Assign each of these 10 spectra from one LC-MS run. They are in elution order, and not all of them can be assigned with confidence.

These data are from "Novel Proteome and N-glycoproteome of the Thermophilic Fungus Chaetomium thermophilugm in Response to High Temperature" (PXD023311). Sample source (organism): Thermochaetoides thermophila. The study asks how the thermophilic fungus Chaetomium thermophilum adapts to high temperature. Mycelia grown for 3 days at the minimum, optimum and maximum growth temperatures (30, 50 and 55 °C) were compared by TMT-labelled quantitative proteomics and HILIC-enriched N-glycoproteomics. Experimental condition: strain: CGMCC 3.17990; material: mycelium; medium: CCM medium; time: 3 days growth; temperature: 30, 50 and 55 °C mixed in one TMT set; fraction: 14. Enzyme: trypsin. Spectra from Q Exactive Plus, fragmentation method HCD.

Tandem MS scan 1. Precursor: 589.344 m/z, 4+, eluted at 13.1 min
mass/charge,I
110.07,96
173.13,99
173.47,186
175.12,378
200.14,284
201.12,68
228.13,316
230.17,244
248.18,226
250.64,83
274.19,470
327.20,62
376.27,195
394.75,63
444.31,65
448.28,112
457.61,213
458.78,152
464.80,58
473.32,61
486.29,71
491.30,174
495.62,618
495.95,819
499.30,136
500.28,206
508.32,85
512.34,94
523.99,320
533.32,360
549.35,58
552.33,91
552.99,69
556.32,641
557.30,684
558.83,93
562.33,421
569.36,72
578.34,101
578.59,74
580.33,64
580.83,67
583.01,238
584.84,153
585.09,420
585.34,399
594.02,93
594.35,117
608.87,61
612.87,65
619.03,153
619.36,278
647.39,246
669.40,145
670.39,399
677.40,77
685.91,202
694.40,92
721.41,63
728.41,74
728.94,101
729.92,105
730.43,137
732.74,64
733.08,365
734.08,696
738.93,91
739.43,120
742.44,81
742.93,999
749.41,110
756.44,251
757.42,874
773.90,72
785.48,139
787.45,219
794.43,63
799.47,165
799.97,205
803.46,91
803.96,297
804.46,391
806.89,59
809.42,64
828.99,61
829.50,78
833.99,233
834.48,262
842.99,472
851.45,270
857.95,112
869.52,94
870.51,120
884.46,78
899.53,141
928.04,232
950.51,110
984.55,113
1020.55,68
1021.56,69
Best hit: (tmt)-K(tmt)TTRPAQENISLGPQ(deam)VR
Certainty: very likely
Close rivals: none in contention
PTMs: a TMT 6/10/11-plex tag on the N-terminus, a TMT 6/10/11-plex tag on K1 and deamidation on Q15
Molecular formula: C96[13C]8H178N28[15N]2O31
Cleavages seen: 10 of 16
Peaks accounted for:
* 173.13 = internal IS-CO
* 175.12 = y1
* 200.14 = internal NI-CO
* 201.12 = internal IS
* 228.13 = internal NI
* 230.17 = cleaved tag
* 250.64 = y4 2+
* 274.19 = y2
* 457.61 = b8 3+
* 464.80 = b4-NH3 2+
* 473.32 = b4 2+
* 495.62 = b9 3+
* 495.95 = b9 3+ isotope
* 500.28 = y4
* 533.32 = b10 3+
* 557.30 = y5
* 562.33 = b11 3+
* 584.84 = precursor-H2O 4+
* 585.09 = precursor-NH3 4+
* 585.34 = precursor-NH3 4+ isotope
* 612.87 = b7-NH3 2+
* 619.03 = b13 3+
* 619.36 = b13 3+ isotope
* 670.39 = y6
* 677.40 = b8-NH3 2+
* 685.91 = b8 2+
* 694.40 = b15 3+
* 742.93 = b9 2+
* 757.42 = y7
* 799.47 = b10 2+
* 799.97 = b10 2+ isotope
* 833.99 = b11-H2O 2+
* 834.48 = b11-NH3 2+
* 842.99 = b11 2+
* 870.51 = y8
* 884.46 = y16 2+
* 899.53 = b12 2+
* 928.04 = b13 2+
* 984.55 = y9

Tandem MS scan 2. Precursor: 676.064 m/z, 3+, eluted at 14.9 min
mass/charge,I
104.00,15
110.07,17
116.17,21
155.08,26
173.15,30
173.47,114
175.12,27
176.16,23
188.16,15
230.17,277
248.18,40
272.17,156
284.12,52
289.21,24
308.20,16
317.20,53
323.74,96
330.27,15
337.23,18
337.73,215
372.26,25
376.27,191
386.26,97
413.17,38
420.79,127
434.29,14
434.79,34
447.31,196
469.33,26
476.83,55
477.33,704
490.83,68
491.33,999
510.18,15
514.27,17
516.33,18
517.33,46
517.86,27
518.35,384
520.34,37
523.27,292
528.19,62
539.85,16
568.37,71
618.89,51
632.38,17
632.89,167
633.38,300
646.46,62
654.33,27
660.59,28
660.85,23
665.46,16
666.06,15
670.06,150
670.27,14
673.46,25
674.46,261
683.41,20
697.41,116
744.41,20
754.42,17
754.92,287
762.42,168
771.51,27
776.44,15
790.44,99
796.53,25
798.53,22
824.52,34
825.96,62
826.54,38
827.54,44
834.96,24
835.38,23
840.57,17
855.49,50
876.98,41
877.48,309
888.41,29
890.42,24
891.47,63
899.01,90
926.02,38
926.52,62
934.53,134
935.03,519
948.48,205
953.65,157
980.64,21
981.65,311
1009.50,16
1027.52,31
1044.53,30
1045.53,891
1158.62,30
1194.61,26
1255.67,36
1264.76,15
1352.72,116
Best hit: unassigned

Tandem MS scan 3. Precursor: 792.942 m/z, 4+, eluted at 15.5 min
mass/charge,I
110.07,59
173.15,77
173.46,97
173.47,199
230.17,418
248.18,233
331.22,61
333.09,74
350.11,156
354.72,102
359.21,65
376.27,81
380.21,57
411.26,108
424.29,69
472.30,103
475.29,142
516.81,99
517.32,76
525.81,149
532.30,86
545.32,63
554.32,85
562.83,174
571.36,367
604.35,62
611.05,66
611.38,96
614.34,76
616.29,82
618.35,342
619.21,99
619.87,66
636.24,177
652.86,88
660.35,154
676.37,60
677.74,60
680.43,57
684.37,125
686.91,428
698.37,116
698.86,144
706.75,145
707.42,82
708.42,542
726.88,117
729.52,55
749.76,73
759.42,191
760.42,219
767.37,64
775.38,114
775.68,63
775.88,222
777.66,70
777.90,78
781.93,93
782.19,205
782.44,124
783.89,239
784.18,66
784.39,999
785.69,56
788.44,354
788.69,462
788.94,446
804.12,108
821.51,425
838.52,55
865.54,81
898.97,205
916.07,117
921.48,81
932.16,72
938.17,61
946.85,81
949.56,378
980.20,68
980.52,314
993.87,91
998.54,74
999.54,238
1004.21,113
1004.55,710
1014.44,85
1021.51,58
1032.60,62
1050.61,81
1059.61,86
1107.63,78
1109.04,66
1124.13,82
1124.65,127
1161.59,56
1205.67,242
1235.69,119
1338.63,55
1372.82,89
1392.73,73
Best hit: none found

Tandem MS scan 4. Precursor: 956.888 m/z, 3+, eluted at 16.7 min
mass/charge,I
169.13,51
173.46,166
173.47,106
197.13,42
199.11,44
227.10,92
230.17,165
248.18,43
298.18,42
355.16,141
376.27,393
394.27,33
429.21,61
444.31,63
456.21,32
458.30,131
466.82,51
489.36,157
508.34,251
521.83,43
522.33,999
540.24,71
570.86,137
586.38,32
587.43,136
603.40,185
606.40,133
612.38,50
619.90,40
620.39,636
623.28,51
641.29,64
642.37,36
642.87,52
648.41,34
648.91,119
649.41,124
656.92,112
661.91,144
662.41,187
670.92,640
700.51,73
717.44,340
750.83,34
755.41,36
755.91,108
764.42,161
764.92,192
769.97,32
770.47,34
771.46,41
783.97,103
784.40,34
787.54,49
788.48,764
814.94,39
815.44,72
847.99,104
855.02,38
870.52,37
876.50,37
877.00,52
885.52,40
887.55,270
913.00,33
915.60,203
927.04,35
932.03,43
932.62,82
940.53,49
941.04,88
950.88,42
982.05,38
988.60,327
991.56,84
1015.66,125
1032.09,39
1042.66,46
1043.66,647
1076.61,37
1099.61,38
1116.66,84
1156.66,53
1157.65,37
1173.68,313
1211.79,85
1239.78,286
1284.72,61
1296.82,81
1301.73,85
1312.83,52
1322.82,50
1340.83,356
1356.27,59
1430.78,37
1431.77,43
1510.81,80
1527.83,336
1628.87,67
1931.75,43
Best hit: (tmt)-K(tmt)ISQQPVTPEQGQTVANNIK(tmt) with an M+1 precursor
Certainty: near certain
Close rivals: none in contention
PTMs: a TMT 6/10/11-plex tag on the N-terminus, a TMT 6/10/11-plex tag on K1 and a TMT 6/10/11-plex tag on K20
Molecular formula: C117[13C]12H218N31[15N]3O38
Cleavages seen: 19 of 19
Peaks accounted for:
* 169.13 = internal PV-CO
* 197.13 = internal PV
* 199.11 = internal TP
* 227.10 = internal PE
* 230.17 = cleaved tag
* 298.18 = internal PVT
* 355.16 = internal PEQ
* 376.27 = y1
* 394.27 = b3 2+
* 456.21 = internal TPEQ
* 458.30 = b4 2+
* 489.36 = y2
* 522.33 = b5 2+
* 540.24 = internal PEQGQ
* 570.86 = b6 2+
* 586.38 = y3-NH3
* 587.43 = b1
* 603.40 = y3
* 620.39 = b7 2+
* 641.29 = internal PEQGQT
* 642.37 = y10-H2O 2+
* 642.87 = y10-H2O 2+ isotope
* 661.91 = b8-H2O 2+
* 662.41 = b8-H2O 2+ isotope
* 670.92 = b8 2+
* 700.51 = b2
* 717.44 = y4
* 755.41 = y12-H2O 2+
* 755.91 = y12-NH3 2+
* 764.42 = y12 2+
* 764.92 = y12 2+ isotope
* 771.46 = y5-NH3
* 783.97 = b10 2+
* 787.54 = b3
* 788.48 = y5
* 814.94 = y13 2+
* 815.44 = y13 2+ isotope
* 847.99 = b11 2+
* 870.52 = y6-NH3
* 876.50 = b12 2+
* 877.00 = b12 2+ isotope
* 887.55 = y6
* 913.00 = y15 2+
* 915.60 = b4
* 932.03 = b13-NH3 2+
* 940.53 = b13 2+
* 941.04 = b13 2+ isotope
* 950.88 = precursor-NH3 3+
* 982.05 = b14-H2O 2+
* 988.60 = y7
* 1015.66 = a5
* 1043.66 = b5
* 1116.66 = y8
* 1173.68 = y9
* 1211.79 = a7
* 1239.78 = b7
* 1301.73 = y10
* 1312.83 = a8
* 1322.82 = b8-H2O
* 1340.83 = b8
* 1430.78 = y11
* 1431.77 = y11 isotope
* 1510.81 = y12-NH3
* 1527.83 = y12
* 1628.87 = y13

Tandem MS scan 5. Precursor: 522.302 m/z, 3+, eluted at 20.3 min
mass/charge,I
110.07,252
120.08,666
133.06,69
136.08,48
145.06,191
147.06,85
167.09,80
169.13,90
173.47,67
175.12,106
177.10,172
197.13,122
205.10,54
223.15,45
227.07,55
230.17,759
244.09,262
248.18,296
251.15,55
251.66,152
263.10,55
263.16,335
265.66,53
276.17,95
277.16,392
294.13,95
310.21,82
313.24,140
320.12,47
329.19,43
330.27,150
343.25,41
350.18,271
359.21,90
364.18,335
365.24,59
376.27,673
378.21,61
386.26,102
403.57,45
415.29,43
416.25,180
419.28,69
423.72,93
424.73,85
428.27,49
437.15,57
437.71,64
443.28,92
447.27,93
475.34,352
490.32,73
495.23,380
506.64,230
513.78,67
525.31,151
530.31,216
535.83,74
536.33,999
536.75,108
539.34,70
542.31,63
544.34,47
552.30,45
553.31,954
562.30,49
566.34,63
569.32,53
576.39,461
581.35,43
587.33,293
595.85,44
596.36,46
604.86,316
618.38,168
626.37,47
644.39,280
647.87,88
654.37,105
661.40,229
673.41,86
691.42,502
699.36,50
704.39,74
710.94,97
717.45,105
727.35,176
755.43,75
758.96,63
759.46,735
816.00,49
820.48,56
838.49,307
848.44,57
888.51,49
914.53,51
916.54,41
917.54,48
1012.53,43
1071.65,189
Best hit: (tmt)-IFQVH(cam)DYK(tmt)
Certainty: likely
Close rivals: none in contention
Peaks accounted for:
* 110.07 = H immonium
* 120.08 = F immonium
* 136.08 = Y immonium
* 230.17 = cleaved tag
* 343.25 = b1
* 376.27 = y1
* 424.73 = y4 2+
* 490.32 = b2
* 513.78 = b6 2+
* 539.34 = y2
* 618.38 = b3
* 654.37 = y3
* 717.45 = b4
* 848.44 = y4

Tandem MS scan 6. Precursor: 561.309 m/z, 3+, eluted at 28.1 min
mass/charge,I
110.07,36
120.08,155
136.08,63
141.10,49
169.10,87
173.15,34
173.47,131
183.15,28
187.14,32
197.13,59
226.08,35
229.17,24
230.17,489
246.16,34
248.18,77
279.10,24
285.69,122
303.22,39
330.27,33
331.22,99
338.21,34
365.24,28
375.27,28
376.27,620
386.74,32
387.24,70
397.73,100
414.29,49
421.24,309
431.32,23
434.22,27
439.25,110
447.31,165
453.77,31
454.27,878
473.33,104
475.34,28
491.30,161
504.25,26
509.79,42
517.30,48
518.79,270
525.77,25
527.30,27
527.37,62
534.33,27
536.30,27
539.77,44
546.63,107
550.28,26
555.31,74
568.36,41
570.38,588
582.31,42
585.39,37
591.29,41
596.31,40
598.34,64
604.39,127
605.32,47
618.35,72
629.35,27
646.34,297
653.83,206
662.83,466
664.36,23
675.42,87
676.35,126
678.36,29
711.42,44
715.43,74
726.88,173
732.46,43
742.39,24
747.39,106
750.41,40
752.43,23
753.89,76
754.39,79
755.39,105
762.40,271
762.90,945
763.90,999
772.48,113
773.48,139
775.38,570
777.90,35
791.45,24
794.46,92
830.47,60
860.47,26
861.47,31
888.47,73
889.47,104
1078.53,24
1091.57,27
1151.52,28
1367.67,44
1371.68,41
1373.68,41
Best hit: unassigned

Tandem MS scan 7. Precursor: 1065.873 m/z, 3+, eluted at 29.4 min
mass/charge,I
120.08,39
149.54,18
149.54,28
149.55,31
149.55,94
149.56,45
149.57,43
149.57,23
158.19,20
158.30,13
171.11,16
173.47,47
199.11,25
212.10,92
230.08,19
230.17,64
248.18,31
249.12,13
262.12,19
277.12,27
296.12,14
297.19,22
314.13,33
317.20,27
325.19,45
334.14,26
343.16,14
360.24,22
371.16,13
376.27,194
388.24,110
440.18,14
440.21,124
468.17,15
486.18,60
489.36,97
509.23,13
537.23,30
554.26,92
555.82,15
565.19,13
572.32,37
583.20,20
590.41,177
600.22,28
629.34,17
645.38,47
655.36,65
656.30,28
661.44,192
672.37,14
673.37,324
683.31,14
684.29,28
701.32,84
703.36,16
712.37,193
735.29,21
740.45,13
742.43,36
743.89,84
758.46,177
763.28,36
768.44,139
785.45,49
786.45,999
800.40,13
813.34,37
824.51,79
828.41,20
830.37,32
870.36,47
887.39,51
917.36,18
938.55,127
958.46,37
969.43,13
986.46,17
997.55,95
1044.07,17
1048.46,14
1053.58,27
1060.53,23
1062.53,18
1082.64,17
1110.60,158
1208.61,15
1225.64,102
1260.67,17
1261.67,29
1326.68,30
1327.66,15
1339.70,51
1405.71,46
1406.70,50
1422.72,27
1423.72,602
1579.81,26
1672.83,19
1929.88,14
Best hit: (tmt)-SAPSTIPNIDNFEGVPTDGDNYATLK(tmt) with an M+1 precursor
Certainty: near certain
Close rivals: none in contention
PTMs: a TMT 6/10/11-plex tag on the N-terminus and a TMT 6/10/11-plex tag on K26
Molecular formula: C135[13C]8H222N32[15N]2O48
Cleavages seen: 19 of 25
Peaks accounted for:
* 120.08 = F immonium
* 171.11 = internal PT-CO
* 199.11 = internal PT
* 212.10 = internal PN
* 230.08 = internal DN
* 230.17 = cleaved tag
* 249.12 = internal FE-CO
* 262.12 = internal NF
* 277.12 = internal FE
* 296.12 = internal PTD-H2O
* 314.13 = internal PTD
* 317.20 = b1
* 325.19 = internal IPN
* 334.14 = internal FEG
* 343.16 = internal NID
* 360.24 = a2
* 371.16 = internal PTDG
* 376.27 = y1
* 388.24 = b2
* 440.21 = internal PNID
* 486.18 = internal PTDGD
* 489.36 = y2
* 554.26 = internal PNIDN
* 572.32 = b4
* 590.41 = y3
* 600.22 = internal PTDGDN
* 645.38 = a5
* 655.36 = b5-H2O
* 661.44 = y4
* 673.37 = b5
* 701.32 = internal PNIDNF
* 703.36 = y11-H2O 2+
* 712.37 = y11 2+
* 758.46 = a6
* 768.44 = b6-H2O
* 786.45 = b6
* 824.51 = y5
* 938.55 = y6
* 997.55 = b8
* 1053.58 = y7
* 1110.60 = y8
* 1208.61 = y9-NH3
* 1326.68 = y10
* 1339.70 = b11
* 1405.71 = y11-H2O
* 1406.70 = y11-NH3
* 1423.72 = y11
* 1579.81 = y13
* 1672.83 = b14

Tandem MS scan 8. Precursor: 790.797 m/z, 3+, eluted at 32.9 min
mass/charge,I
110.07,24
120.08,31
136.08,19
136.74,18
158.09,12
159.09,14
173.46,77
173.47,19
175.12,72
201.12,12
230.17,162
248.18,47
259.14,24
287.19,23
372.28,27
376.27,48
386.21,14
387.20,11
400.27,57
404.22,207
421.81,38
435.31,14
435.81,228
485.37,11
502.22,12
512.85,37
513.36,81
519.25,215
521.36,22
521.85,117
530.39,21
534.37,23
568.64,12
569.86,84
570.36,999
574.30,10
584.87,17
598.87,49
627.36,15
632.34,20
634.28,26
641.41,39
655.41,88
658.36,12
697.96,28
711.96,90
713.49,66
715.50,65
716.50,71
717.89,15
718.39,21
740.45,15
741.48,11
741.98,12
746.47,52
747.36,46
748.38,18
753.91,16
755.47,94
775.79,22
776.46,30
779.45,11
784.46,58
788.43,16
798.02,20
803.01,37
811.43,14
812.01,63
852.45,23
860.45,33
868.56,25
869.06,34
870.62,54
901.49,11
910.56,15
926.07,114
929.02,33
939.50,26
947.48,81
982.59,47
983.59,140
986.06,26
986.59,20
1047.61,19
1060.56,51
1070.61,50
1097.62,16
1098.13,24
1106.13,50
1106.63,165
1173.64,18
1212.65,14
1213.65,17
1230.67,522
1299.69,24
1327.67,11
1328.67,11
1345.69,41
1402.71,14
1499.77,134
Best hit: (tmt)-GLLK(tmt)PGN(deam)GLLSILDDQTR with an M+1 precursor
Certainty: very likely
Close rivals: none in contention
PTMs: a TMT 6/10/11-plex tag on the N-terminus, a TMT 6/10/11-plex tag on K4 and deamidation on N7
Molecular formula: C99[13C]8H183N25[15N]2O32
Cleavages seen: 17 of 17
Peaks accounted for:
* 158.09 = y1-NH3
* 175.12 = y1
* 201.12 = internal LS
* 230.17 = cleaved tag
* 259.14 = y2-NH3
* 287.19 = b1
* 372.28 = a2
* 386.21 = y3-H2O
* 387.20 = y3-NH3
* 400.27 = b2
* 404.22 = y3
* 435.81 = b4 2+
* 485.37 = a3
* 502.22 = y4-NH3
* 512.85 = b6 2+
* 513.36 = b3
* 519.25 = y4
* 570.36 = b7 2+
* 598.87 = b8 2+
* 627.36 = internal K(tmt)PGN(deam)
* 634.28 = y5
* 655.41 = b9 2+
* 711.96 = b10 2+
* 746.47 = b11-H2O 2+
* 747.36 = y6
* 755.47 = b11 2+
* 784.46 = precursor-H2O 3+
* 803.01 = b12-H2O 2+
* 812.01 = b12 2+
* 860.45 = y7
* 868.56 = b13 2+
* 869.06 = b13 2+ isotope
* 870.62 = b4
* 926.07 = b14 2+
* 929.02 = y15 2+
* 947.48 = y8
* 983.59 = b15 2+
* 1047.61 = b16 2+
* 1060.56 = y9
* 1098.13 = b17 2+
* 1173.64 = y10
* 1212.65 = y11-H2O
* 1213.65 = y11-NH3
* 1230.67 = y11
* 1327.67 = y12-H2O
* 1328.67 = y12-NH3
* 1345.69 = y12
* 1402.71 = y13
* 1499.77 = y14

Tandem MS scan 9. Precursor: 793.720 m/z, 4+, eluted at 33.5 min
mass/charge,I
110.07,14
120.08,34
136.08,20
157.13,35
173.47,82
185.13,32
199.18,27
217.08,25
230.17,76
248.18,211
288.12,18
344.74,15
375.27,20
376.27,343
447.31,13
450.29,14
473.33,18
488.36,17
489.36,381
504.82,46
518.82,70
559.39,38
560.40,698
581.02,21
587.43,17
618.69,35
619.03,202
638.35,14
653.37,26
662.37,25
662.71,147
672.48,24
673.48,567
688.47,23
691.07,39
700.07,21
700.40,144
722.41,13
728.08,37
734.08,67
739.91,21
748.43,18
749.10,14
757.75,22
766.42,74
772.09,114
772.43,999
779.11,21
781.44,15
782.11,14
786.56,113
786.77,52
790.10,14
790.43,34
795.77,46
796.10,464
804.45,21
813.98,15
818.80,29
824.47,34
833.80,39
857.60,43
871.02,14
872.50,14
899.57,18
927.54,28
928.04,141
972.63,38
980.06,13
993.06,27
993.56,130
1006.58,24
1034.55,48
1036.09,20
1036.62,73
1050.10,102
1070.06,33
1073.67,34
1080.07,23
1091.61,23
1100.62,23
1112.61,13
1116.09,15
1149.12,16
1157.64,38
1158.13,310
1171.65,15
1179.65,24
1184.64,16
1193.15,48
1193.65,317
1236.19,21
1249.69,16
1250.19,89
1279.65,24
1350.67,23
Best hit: TK(tmt)K(tmt)TPNHPTYLDMITDAIIALK(tmt)
Certainty: very likely
Close rivals: none in contention
PTMs: a TMT 6/10/11-plex tag on K2, a TMT 6/10/11-plex tag on K3 and a TMT 6/10/11-plex tag on K22
Molecular formula: C136[13C]12H246N31[15N]3O39S
Cleavages seen: 11 of 21
Peaks accounted for:
* 110.07 = H immonium
* 136.08 = Y immonium
* 157.13 = internal AI-CO
* 185.13 = internal AI
* 230.17 = cleaved tag
* 376.27 = y1
* 489.36 = y2
* 560.40 = y3
* 619.03 = b12 3+
* 662.71 = b13 3+
* 673.48 = y4
* 700.40 = b14 3+
* 734.08 = b15 3+
* 772.43 = b16 3+
* 786.56 = y5
* 796.10 = b17 3+
* 813.98 = b10 2+
* 833.80 = b18 3+
* 857.60 = y6
* 928.04 = b12 2+
* 972.63 = y7
* 993.56 = b13 2+
* 1050.10 = b14 2+
* 1073.67 = y8
* 1091.61 = b15-H2O 2+
* 1100.62 = b15 2+
* 1149.12 = b16-H2O 2+
* 1158.13 = b16 2+
* 1184.64 = b17-H2O 2+
* 1193.65 = b17 2+
* 1250.19 = b18 2+

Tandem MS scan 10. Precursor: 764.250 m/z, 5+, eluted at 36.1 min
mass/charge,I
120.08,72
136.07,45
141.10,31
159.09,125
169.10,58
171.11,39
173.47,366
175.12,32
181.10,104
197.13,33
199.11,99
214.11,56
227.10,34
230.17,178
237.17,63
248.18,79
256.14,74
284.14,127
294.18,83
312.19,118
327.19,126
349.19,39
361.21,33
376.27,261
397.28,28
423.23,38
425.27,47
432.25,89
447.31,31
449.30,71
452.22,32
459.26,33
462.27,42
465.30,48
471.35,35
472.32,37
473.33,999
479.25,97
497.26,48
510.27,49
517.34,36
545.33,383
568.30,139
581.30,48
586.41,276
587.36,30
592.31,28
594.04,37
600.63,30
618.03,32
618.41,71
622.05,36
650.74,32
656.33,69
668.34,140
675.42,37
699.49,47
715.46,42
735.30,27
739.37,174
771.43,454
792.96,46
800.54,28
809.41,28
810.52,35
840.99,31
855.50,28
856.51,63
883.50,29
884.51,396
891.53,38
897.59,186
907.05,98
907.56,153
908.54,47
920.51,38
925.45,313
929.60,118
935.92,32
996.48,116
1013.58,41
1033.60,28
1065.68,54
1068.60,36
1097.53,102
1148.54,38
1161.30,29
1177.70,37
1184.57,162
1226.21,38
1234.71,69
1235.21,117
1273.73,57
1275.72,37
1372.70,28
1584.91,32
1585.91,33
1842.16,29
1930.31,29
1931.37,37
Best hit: (tmt)-MAIPEIPTLFLK(tmt)PATSLADPWPAPTIIPK(tmt) with an M+1 precursor
Certainty: near certain
Close rivals: none in contention
PTMs: a TMT 6/10/11-plex tag on the N-terminus, a TMT 6/10/11-plex tag on K12 and a TMT 6/10/11-plex tag on K29
Molecular formula: C174[13C]12H298N35[15N]3O44S
Cleavages seen: 14 of 28
Peaks accounted for:
* 120.08 = F immonium
* 141.10 = internal PA-CO
* 159.09 = W immonium
* 169.10 = internal PA
* 171.11 = internal PT-CO
* 181.10 = internal PT-H2O
* 199.11 = internal PT
* 227.10 = internal PE
* 230.17 = cleaved tag
* 237.17 = y2 2+
* 256.14 = internal PW-CO
* 284.14 = internal PW
* 294.18 = internal IPT-H2O
* 312.19 = internal IPT
* 361.21 = b1
* 376.27 = y1
* 425.27 = internal IPTL
* 432.25 = b2
* 449.30 = y6 2+
* 459.26 = internal PTLF
* 471.35 = internal LK(tmt)
* 473.33 = y2
* 517.34 = a3
* 545.33 = b3
* 586.41 = y3
* 618.41 = internal FLK(tmt)
* 699.49 = y4
* 771.43 = b5
* 800.54 = y5
* 856.51 = a6
* 884.51 = b6
* 897.59 = y6
* 907.05 = b12 2+
* 907.56 = b12 2+ isotope
* 929.60 = internal PTLFLK(tmt)
* 1065.68 = y8
* 1234.71 = b19 2+
* 1235.21 = b19 2+ isotope